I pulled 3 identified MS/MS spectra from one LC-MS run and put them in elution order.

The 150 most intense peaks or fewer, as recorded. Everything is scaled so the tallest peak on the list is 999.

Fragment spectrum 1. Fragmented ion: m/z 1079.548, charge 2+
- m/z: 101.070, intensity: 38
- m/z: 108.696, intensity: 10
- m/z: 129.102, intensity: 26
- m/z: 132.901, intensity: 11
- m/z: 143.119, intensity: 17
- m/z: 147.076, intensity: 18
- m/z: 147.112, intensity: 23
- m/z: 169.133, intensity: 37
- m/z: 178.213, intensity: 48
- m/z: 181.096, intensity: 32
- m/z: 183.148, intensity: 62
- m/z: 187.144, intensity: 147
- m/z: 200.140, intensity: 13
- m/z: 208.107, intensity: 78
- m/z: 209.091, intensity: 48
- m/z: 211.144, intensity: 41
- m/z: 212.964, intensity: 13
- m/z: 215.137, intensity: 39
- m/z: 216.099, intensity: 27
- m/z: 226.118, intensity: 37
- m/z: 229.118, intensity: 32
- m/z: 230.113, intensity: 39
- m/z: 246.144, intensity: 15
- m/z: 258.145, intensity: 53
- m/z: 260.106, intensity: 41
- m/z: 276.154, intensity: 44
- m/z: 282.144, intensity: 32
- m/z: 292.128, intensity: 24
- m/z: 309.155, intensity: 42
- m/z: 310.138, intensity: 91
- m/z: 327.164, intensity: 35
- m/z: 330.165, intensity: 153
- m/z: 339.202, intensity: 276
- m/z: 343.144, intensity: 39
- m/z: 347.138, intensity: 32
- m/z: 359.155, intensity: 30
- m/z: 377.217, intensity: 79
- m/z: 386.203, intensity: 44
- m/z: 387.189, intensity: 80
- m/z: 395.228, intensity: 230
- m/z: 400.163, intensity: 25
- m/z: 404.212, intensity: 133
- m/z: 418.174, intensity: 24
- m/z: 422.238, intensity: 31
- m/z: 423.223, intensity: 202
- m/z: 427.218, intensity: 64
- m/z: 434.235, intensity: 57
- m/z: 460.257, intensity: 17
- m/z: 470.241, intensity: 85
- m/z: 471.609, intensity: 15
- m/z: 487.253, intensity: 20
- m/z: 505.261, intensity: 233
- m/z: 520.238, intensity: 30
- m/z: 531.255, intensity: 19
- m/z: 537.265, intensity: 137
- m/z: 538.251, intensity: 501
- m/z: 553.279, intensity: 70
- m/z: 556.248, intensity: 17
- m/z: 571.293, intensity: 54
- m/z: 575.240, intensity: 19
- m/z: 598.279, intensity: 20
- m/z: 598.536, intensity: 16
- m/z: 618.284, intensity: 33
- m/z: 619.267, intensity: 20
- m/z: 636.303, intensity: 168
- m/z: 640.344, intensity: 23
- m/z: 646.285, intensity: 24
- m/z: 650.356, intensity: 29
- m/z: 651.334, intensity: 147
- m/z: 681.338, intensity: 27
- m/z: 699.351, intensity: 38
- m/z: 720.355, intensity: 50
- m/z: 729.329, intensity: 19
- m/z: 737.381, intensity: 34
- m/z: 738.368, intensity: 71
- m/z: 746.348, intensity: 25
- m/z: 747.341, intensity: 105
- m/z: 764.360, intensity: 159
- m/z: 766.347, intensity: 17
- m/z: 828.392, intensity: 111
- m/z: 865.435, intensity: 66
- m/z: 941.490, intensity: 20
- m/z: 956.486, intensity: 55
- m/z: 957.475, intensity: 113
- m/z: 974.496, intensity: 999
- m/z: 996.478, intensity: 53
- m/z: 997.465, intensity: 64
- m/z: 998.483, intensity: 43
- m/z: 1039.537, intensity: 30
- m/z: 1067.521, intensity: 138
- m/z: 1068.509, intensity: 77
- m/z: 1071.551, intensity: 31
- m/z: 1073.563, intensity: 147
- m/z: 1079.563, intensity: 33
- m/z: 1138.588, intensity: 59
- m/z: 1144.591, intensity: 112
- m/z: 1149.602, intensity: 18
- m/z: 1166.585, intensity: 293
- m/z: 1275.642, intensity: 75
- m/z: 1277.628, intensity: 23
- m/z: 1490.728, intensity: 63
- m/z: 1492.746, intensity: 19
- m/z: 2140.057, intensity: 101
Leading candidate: QPTIDLSQMAVPIQMTQEK
Posterior probability: 0.99
Mods: none
Monoisotopic mass: 2157.0810 Da
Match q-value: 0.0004
Matched peaks: y(1) (147.112), y(2) (276.154), y(3) (404.212), y(4) (505.261), y(5) (636.303), y(6) (764.360), y(8) (974.496), y(9) (1073.563), y(10) (1144.591), y(11) (1275.642), y(13) (1490.728), b(2) (226.118), b(3) (327.164), y(1)-H2O (129.102), y(2)-H2O (258.145), y(3)-H2O (386.203), y(3)-NH3 (387.189), y(4)-H2O (487.253), y(5)-H2O (618.284), y(6)-H2O (746.348), y(8)-H2O (956.486), y(8)-NH3 (957.475), b(2)-H2O (208.107), b(2)-NH3 (209.091), b(3)-H2O (309.155), b(3)-NH3 (310.138), b(4)-H2O (422.238), b(4)-NH3 (423.223), b(5)-H2O (537.265), b(5)-NH3 (538.251), b(6)-H2O (650.356), b(6)-NH3 (651.334), b(7)-H2O (737.381), b(7)-NH3 (738.368), b(8)-H2O (865.435), b(9)-H2O (996.478), b(9)-NH3 (997.465), b(10)-H2O (1067.521), b(10)-NH3 (1068.509), b(11)-H2O (1166.585), a(1) (101.070), internal PI-CO (183.148), internal TI-CO (187.144), internal PI (211.144), internal TI (215.137), internal SQ (216.099), internal ID (229.118), internal TQ (230.113), internal QM (260.106), internal TID (330.165), internal PIQ (339.202), internal SQM (347.138), internal TQE (359.155), internal SQMA (418.174), internal PTID (427.218), internal PIQM (470.241), internal PIQMT (571.293), internal PIQMTQ (699.351)

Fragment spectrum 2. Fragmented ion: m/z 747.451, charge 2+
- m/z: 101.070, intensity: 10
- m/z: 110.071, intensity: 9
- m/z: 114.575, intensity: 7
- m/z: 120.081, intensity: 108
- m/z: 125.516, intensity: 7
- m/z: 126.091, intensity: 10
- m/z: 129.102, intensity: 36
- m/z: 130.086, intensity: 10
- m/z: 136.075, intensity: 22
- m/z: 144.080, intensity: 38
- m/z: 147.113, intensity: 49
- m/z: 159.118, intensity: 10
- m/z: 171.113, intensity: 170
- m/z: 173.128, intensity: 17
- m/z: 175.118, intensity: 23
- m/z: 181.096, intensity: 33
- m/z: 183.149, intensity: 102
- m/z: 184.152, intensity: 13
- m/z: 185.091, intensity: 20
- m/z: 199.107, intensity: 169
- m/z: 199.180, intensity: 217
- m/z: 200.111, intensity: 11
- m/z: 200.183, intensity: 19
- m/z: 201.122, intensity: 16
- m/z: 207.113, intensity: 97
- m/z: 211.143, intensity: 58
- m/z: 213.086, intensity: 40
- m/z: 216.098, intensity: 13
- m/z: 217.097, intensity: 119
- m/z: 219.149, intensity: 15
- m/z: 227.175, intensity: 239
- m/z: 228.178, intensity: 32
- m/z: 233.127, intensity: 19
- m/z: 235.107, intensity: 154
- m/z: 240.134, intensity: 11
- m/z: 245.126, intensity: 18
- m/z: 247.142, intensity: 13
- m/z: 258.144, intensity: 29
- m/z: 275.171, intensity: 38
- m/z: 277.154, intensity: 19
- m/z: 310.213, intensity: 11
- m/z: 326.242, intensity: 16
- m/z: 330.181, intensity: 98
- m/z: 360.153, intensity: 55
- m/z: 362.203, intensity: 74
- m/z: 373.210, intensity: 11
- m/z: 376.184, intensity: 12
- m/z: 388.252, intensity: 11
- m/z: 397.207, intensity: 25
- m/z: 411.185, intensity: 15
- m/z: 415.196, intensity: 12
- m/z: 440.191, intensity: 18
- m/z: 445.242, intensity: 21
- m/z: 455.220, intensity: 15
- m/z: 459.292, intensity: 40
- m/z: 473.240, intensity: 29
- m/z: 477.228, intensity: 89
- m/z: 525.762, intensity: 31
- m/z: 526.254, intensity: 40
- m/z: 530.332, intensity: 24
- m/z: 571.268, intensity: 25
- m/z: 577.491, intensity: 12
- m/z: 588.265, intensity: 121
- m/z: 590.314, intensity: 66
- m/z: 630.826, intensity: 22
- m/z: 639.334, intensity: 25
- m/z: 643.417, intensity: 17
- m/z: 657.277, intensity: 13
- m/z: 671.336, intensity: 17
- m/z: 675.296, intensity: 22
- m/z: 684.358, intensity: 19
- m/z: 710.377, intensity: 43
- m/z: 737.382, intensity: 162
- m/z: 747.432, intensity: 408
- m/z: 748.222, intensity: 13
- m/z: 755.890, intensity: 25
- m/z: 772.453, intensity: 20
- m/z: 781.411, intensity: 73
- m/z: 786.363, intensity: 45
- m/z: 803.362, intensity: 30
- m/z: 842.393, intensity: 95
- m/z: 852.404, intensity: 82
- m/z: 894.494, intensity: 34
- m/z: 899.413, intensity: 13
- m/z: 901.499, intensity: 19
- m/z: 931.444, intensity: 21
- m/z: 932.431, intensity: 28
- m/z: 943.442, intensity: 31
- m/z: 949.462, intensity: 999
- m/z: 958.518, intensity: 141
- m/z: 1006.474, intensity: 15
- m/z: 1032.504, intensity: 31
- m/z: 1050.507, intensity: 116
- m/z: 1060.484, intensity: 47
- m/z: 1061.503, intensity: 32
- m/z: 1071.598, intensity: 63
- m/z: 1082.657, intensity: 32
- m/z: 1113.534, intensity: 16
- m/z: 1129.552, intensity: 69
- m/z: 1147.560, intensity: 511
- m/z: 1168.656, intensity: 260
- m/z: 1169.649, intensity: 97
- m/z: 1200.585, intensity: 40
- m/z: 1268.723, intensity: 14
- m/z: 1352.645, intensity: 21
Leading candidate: LIVPLGEELAAIQK
Posterior probability: 0.99
Mods: none
Monoisotopic mass: 1492.8865 Da
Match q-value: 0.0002
Matched peaks: y(1) (147.113), y(2) (275.171), y(3) (388.252), y(4) (459.292), y(5) (530.332), y(6) (643.417), y(7) (772.453), y(8) (901.499), y(9) (958.518), y(10) (1071.598), y(11) (1168.656), b(2) (227.175), b(3) (326.242), y(1)-H2O (129.102), y(1)-NH3 (130.086), y(2)-NH3 (258.144), a(2) (199.180), imm(Q) (101.070), a(2) M+1 (200.183), b(2) M+1 (228.178), y(11) M+1 (1169.649)

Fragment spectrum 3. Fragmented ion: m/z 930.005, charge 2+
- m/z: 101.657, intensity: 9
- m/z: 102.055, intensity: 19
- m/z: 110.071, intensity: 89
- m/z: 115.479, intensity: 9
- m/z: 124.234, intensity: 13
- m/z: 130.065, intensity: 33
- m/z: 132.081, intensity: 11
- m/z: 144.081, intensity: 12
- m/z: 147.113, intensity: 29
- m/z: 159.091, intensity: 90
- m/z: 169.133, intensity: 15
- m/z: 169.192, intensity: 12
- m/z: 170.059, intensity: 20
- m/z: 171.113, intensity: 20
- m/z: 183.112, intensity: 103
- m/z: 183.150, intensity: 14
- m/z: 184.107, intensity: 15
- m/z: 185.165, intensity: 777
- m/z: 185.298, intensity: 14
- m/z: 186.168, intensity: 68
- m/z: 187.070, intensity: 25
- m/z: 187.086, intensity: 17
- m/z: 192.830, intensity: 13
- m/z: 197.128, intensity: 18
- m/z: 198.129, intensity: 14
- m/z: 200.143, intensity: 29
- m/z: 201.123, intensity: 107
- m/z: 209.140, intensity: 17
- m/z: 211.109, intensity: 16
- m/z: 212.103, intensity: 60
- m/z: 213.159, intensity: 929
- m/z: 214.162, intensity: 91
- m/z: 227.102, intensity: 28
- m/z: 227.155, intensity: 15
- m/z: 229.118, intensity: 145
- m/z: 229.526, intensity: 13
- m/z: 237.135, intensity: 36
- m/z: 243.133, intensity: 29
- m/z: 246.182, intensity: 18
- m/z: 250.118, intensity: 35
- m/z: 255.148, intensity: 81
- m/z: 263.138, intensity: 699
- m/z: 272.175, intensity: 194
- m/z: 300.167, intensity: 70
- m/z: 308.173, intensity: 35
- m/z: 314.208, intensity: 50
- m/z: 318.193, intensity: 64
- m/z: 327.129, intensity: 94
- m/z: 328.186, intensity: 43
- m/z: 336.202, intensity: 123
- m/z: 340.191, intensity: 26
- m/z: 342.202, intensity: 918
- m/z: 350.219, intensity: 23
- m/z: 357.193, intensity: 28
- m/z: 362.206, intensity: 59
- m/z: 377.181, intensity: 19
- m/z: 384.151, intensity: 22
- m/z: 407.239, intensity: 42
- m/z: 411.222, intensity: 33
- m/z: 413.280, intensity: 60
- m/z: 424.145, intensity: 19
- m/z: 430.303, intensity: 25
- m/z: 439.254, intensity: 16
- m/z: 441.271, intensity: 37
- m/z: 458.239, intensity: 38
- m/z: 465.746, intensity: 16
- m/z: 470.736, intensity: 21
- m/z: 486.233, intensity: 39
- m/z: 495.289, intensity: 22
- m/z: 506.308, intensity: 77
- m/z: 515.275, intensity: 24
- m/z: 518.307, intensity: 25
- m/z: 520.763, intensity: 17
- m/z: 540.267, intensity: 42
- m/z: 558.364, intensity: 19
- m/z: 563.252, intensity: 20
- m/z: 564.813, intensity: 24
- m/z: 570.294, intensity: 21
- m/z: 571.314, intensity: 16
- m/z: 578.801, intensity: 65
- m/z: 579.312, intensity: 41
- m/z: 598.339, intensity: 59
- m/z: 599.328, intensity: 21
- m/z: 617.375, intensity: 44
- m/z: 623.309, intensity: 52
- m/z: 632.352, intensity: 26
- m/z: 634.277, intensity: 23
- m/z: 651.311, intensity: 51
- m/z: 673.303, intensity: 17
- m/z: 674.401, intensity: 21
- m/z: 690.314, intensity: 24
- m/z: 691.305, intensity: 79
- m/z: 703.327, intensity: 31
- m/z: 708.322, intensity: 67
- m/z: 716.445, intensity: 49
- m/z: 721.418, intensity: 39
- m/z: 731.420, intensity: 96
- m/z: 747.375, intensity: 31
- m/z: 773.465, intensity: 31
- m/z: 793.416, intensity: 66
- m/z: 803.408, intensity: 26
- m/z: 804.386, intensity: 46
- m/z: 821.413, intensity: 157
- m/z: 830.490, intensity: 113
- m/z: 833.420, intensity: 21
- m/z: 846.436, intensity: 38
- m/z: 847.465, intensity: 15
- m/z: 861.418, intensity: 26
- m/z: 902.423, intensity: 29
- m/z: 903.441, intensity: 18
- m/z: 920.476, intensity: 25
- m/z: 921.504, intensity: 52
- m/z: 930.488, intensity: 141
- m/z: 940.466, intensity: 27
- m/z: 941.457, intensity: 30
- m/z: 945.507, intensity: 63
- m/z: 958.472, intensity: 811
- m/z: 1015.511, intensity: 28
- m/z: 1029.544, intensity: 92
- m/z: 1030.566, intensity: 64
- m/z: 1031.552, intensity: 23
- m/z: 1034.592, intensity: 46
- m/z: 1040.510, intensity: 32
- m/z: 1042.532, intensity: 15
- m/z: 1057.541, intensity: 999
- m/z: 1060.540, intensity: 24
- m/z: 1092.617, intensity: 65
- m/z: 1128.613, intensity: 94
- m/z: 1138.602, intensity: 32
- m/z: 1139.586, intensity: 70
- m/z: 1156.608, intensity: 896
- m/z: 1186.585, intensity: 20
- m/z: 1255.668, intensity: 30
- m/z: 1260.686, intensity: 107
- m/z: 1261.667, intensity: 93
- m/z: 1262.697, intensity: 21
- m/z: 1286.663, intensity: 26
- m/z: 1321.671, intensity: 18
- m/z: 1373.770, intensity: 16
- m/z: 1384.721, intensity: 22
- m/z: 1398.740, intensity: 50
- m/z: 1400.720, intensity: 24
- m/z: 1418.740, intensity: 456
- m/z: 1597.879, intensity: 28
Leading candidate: WLGELPELAEYQALVK
Posterior probability: 0.90
Mods: none
Monoisotopic mass: 1857.9877 Da
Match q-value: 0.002
Matched peaks: y(1) (147.113), y(2) (246.182), y(4) (430.303), y(5) (558.364), y(6) (721.418), y(8) (921.504), y(9) (1034.592), y(11) (1260.686), y(12) (1373.770), b(2) (300.167), b(3) (357.193), b(4) (486.233), b(5) (599.328), y(4)-NH3 (413.280), b(8)-H2O (920.476), a(2) (272.175), a(4) (458.239), imm(E) (102.055), imm(W) (159.091)

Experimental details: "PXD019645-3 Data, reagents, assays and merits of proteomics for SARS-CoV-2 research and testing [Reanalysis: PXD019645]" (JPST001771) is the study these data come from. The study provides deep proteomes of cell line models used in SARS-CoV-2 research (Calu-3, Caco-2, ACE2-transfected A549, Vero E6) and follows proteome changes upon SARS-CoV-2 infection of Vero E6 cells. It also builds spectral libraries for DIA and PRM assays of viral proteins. Cell lysates digested, peptides fractionated into many fractions (possibly stable isotope labelled), analysed by LC-MS/MS on an Orbitrap Fusion Lumos; reanalysed with MaxQuant. Recorded for this sample: material: cells. Digest: trypsin. Measured on Orbitrap Fusion Lumos.